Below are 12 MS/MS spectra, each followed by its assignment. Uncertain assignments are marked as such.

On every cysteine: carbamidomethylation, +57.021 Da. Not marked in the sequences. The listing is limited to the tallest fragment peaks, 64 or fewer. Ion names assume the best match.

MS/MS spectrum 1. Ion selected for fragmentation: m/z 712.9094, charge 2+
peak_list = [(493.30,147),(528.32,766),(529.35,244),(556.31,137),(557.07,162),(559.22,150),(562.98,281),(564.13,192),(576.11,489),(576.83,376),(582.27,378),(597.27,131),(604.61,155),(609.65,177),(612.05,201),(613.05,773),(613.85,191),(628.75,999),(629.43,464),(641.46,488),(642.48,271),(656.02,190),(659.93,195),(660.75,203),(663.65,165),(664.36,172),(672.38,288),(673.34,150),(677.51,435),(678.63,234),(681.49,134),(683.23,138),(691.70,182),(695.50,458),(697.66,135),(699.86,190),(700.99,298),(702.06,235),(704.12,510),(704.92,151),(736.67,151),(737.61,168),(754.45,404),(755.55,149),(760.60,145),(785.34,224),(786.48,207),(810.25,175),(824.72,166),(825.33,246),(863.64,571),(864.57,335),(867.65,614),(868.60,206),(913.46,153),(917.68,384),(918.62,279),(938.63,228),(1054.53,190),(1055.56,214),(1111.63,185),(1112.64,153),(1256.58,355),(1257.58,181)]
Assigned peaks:
y10	1054.53
y11 +G	1111.63
y11^2+	556.31
y12^2+ +L	613.05
y13^2+ +T	663.65
b6	597.27
precursor-H2O^2+	704.12
y11 13C	1112.64
Top hit: VTLGPEGELGLIAR (strong, 90%)
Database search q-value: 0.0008
Species: Ceratopteris richardii
Stretches of unproven order: P5-E6, G7-R14

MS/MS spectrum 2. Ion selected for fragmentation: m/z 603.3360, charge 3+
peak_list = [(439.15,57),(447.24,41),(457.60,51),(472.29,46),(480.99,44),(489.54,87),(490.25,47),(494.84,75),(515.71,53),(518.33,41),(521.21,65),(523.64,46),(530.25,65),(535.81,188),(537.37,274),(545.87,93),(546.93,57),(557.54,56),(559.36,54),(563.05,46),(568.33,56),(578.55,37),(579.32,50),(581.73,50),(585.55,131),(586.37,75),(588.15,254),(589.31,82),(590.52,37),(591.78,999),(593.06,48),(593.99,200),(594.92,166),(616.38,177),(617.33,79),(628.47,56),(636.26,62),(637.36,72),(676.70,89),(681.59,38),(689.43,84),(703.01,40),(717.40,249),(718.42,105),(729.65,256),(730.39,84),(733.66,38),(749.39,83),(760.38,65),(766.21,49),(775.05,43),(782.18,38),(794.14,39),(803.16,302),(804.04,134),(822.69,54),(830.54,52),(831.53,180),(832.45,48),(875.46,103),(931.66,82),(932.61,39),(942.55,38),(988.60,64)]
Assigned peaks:
y4	559.36
y5 +G	616.38
y6 +T	717.40
y7 +L	830.54
y8 +T	931.66
b5	636.26
b6 +I	749.39
b9-H2O^2+	537.37
b14^2+ or y14-H2O^2+	831.53
y5 13C	617.33
y8 13C	932.61
Top hit: KSQYEIQTLTGWLLK (moderate, 65%); KSQYELQTLTGWLLK (very weak, 30%)

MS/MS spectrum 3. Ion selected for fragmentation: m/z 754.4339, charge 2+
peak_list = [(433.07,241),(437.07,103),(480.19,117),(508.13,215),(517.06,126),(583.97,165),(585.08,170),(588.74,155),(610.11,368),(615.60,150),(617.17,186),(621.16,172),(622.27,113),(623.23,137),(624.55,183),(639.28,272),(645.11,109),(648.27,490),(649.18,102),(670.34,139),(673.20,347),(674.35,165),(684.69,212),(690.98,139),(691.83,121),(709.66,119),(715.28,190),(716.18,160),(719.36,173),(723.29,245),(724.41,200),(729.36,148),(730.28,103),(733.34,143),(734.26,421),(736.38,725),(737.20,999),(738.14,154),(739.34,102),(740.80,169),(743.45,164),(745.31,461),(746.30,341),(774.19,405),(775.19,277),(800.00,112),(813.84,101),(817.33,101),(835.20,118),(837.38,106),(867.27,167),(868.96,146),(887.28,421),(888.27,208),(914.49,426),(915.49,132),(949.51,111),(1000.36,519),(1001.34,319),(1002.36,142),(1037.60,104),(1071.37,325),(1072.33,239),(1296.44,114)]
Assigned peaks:
y4	517.06
y6 +GV	673.20
y7 +T	774.19
y8 +L	887.28
y9 +L	1000.36
y10 +A	1071.37
y12^2+ +SH	648.27
b4	437.07
b5 +A	508.13
b6 +L	621.16
b7 +L	734.26
b8-H2O	817.33
a5	480.19
precursor-H2O^2+	745.31
y6 13C	674.35
y8 13C	888.27
y9 13C	1001.34
y10 13C	1072.33
Top hit: IVSHALLTGVENVR (very strong, 99%)
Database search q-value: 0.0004
Species: Ceratopteris richardii
Stretches of unproven order: I1-V2, S3-H4, G9-V10, E11-R14

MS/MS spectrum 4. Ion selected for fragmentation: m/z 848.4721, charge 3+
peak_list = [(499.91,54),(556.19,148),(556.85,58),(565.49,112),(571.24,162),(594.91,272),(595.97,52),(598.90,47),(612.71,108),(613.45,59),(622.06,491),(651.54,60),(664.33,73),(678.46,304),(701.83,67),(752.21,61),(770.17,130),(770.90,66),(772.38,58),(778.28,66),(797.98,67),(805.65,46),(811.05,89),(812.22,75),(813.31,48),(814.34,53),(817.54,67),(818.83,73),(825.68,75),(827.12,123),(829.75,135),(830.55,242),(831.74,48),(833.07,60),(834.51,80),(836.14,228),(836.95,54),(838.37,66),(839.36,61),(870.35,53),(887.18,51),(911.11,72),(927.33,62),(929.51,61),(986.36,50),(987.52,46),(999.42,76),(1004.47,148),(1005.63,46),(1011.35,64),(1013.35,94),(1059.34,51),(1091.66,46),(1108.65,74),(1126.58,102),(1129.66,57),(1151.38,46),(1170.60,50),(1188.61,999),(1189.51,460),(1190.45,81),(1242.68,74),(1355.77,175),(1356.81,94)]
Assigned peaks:
y8	1004.47
y9 +S	1091.66
y10 +P	1188.61
y10^2+	594.91
y23^3+	811.05
b12^2+	565.49
b13 +L	1242.68
b13^2+	622.06
b14 +L	1355.77
b14^2+	678.46
b20^2+	1013.35
y10-H2O	1170.60
b12-H2O^2+	556.19
b13-H2O^2+	612.71
y8 13C	1005.63
y10 13C	1189.51
b14 13C	1356.81
Top hit: IPGTGLVHAPVSLLPSPFLESHFK (strong, 90%)
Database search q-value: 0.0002
Species: Ceratopteris richardii
Stretches of unproven order: P2-S12, P17-E20, S21-K24

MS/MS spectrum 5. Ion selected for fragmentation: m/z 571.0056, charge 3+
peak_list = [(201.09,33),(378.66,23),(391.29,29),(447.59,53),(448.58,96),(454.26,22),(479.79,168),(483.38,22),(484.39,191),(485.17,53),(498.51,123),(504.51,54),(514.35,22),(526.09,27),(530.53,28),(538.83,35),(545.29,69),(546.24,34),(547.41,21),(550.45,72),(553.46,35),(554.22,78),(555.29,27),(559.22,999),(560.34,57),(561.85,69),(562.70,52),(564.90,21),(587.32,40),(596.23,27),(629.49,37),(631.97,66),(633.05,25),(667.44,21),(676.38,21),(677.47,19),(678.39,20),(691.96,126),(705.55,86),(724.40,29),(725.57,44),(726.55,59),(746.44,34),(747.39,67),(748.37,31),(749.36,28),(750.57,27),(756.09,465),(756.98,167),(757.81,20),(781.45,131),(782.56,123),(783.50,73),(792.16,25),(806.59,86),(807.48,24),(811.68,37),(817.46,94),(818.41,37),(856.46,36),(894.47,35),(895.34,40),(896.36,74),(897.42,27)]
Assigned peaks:
y4	454.26
y6 +GR	667.44
y7 +G	724.40
y8 +G	781.45
y8^2+	391.29
y9 +L	894.47
y10^2+ +A	483.38
b6	746.44
b7 +A	817.46
b7 13C	818.41
Top hit: FRETVLALGGGRPPLK (strong, 90%)
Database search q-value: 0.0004
Species: Ceratopteris richardii
Stretches of unproven order: F1-L6, G11-R12, P13-K16

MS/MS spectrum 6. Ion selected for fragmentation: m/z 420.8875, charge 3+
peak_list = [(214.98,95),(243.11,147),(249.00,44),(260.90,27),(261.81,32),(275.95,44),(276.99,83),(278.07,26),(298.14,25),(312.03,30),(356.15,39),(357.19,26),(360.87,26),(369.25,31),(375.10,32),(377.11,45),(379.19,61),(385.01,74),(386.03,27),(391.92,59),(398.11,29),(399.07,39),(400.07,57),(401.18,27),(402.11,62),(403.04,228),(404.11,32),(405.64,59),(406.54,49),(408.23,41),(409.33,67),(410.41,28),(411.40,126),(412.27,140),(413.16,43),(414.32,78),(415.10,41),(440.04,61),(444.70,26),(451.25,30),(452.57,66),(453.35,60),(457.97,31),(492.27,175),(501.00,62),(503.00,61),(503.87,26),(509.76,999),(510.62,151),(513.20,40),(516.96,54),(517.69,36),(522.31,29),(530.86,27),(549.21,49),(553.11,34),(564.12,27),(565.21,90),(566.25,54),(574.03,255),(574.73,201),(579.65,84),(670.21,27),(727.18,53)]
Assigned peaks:
y8^2+	509.76
y9^2+ +E	574.73
b2 +LE	243.11
b7^2+	411.40
Top hit: LENFGFIQHR (very strong, 99%)
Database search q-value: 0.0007
Species: Ceratopteris richardii
Stretches of unproven order: N3-I7, Q8-R10

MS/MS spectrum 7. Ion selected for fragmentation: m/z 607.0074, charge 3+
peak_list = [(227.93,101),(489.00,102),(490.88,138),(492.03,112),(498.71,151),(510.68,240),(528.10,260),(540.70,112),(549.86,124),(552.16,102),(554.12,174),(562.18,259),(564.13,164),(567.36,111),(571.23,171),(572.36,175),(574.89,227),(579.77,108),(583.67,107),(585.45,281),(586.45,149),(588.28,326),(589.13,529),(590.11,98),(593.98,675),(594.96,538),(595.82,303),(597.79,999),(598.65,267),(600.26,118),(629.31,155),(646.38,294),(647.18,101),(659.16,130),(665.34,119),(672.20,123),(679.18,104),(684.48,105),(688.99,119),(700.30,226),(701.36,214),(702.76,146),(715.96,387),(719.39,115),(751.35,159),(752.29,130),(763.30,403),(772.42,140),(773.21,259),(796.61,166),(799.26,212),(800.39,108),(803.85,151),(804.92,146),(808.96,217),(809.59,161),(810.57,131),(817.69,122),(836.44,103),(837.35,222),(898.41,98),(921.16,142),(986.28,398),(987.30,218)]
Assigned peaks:
y5	629.31
y6 +A	700.30
y7 +V	799.26
y8 +V	898.41
y10^2+ +PQ	562.18
y11^2+ +A	597.79
y12^2+ +P	646.38
y13^2+ +L	702.76
y15^2+ +DN	817.69
b5	528.10
b10^2+	510.68
b7-NH3	679.18
y7 13C	800.39
Top hit: NADNLPAPQVVAQLLQK (very strong, 99%)
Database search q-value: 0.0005
Species: Ceratopteris richardii
Stretches of unproven order: N1-A2, D3-N4, P8-Q9, Q13-K17

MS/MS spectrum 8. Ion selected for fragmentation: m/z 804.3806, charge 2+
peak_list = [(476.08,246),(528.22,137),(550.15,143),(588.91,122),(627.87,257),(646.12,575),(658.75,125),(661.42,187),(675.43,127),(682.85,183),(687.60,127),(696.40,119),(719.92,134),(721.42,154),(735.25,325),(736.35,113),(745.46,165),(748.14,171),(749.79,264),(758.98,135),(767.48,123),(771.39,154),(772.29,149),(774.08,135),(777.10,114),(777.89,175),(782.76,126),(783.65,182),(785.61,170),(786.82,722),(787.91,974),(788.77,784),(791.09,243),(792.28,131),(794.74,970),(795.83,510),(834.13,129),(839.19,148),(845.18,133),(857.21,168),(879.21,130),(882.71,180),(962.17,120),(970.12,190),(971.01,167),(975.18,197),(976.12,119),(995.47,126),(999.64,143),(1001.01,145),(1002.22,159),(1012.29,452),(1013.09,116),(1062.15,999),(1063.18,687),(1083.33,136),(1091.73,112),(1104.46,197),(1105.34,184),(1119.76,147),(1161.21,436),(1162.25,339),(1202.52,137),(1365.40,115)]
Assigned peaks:
y4	476.08
y5 +L	588.91
y6 +G	646.12
y9 +DDV	975.18
y10 +S	1062.15
y11 +V	1161.21
y13 +GF	1365.40
b7	748.14
b9 +DV	962.17
b8-H2O	845.18
y9 13C	976.12
y10 13C	1063.18
y11 13C	1162.25
Top hit: EIGFVSDDVGLDADR (very strong, 99%)
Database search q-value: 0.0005
Stretches of unproven order: E1-I2, G3-F4, D8-V9, D12-R15

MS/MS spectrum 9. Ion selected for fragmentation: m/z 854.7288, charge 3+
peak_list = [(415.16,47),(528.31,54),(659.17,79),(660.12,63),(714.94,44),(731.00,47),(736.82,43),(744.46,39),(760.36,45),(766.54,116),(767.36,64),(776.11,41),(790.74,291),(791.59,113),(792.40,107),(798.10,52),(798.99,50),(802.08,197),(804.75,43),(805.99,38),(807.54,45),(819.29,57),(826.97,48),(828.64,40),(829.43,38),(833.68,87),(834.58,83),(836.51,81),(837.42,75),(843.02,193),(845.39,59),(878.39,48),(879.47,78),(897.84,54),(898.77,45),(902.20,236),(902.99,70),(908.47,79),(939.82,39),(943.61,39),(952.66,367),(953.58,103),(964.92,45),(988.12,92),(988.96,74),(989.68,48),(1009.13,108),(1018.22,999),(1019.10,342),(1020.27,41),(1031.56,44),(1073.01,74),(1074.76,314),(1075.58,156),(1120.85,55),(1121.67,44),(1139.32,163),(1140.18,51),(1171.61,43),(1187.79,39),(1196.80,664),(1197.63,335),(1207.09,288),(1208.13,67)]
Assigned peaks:
y11^2+	731.00
y12^2+ +A	766.54
y13^2+ +A	802.08
y15^2+ +SL	902.20
y16^2+ +T	952.66
y17^2+ +M	1018.22
y18^2+ +I	1074.76
y19^2+ +E	1139.32
y20^2+ +D	1196.80
b4	415.16
b5 +I	528.31
b6 +M	659.17
b7 +T	760.36
b10 +SLA	1031.56
y17-H2O^2+	1009.13
Top hit: GIDEIMTSLAAEDGYDWQEYKK (strong, 90%)
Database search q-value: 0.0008
Species: Ceratopteris richardii
Stretches of unproven order: G1-I2, S8-L9, E12-K22

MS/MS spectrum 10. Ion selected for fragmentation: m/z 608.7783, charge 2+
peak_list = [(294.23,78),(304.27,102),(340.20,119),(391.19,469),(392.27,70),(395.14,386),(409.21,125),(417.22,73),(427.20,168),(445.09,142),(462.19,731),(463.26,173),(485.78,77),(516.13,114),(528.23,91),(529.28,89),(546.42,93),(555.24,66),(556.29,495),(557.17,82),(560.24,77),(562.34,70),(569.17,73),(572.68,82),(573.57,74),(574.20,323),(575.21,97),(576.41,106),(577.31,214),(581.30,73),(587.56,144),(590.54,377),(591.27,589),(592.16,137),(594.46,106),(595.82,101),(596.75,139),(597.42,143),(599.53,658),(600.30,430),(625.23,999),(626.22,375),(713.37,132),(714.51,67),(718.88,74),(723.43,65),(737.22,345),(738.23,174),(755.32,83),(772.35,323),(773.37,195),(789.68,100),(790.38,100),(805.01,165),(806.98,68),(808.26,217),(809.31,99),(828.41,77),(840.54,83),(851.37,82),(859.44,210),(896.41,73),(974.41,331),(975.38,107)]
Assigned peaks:
y3 +SER	391.19
y4 +A	462.19
y5 +Y	625.23
y6 +F	772.35
y7 +S	859.44
y8 +D	974.41
b4	445.09
b6 +FY	755.32
b3-H2O	340.20
b4-H2O	427.20
b5-H2O	574.20
b7-H2O	808.26
a4	417.22
y2 or y5-H2O^2+	304.27
precursor-H2O^2+	599.53
y3 13C	392.27
y4 13C	463.26
b5-H2O 13C	575.21
y5 13C	626.22
y6 13C	773.37
b7-H2O 13C	809.31
y8 13C	975.38
Top hit: ELDSFYASER (very strong, 99%)
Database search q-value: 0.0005
Species: Ceratopteris richardii
Stretches of unproven order: E1-L2, S8-R10

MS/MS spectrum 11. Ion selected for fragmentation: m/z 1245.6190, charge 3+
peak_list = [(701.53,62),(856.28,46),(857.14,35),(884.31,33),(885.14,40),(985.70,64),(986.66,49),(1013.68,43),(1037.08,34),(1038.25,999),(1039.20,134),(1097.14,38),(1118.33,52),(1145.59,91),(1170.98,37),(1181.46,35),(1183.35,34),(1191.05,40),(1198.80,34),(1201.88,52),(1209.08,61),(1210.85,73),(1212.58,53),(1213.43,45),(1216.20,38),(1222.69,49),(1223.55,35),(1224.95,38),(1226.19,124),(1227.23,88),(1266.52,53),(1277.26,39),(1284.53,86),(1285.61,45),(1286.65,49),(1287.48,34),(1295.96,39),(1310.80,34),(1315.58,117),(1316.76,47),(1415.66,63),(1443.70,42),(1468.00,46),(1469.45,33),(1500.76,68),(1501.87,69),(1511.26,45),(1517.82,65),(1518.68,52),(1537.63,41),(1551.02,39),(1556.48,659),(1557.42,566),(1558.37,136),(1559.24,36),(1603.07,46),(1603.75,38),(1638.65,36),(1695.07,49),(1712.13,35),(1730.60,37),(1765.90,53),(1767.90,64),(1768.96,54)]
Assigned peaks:
y7	701.53
y11	1145.59
y13 +GI	1315.58
y14 +Q	1443.70
y15 +G	1500.76
y18 +GPL	1767.90
y25^2+	1226.19
b11	1183.35
b12 +T	1284.53
b15 +PGV	1537.63
b17 +EV	1765.90
b30^2+	1517.82
b12-H2O	1266.52
b12 13C	1285.61
y13 13C	1316.76
y15 13C	1501.87
y18 13C	1768.96
Top hit: SSTPGHPENFETPGVEVTTGPLGQGICNAVGLALAEK (strong, 90%)
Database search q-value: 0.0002
Species: Ceratopteris richardii
Stretches of unproven order: S1-E11, P13-V15, E16-V17, G20-L22, G25-I26, C27-V30, G31-K37

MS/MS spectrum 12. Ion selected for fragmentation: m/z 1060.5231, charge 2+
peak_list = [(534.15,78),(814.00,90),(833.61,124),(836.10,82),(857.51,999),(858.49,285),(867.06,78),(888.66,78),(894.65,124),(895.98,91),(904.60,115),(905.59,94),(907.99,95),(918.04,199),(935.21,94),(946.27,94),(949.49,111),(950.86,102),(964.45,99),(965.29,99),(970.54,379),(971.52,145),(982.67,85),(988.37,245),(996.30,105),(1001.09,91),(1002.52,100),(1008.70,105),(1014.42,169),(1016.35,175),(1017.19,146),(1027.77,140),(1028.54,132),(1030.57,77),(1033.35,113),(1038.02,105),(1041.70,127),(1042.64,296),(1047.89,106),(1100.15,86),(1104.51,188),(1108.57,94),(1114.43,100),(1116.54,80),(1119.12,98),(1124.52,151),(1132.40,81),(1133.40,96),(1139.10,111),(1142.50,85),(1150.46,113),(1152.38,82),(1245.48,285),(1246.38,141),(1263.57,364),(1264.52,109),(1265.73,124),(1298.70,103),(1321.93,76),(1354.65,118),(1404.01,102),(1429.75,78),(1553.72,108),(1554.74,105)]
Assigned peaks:
y5	534.15
y8 +PLL	857.51
y9 +I	970.54
y14	1429.75
b9	964.45
b11 +SV	1150.46
b12 +I	1263.57
b9-H2O	946.27
b10-H2O	1033.35
b11-H2O	1132.40
b12-H2O	1245.48
y8 13C	858.49
y9 13C	971.52
b12-H2O 13C	1246.38
b12 13C	1264.52
Top hit: DMVEDTGTDSVIPLLNVSSK (strong, 90%)
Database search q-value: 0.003
Species: Ceratopteris richardii
Stretches of unproven order: D1-T6, G7-D9, S10-V11, P13-L15, N16-K20

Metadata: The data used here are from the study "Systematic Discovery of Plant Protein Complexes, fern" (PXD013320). The origin of the sample is Ceratopteris richardii. The peptides result from digestion with trypsin. The mass spectrometer used for acquisition was Orbitrap Fusion. MS2 resolution: low (0.5 m/z tolerance).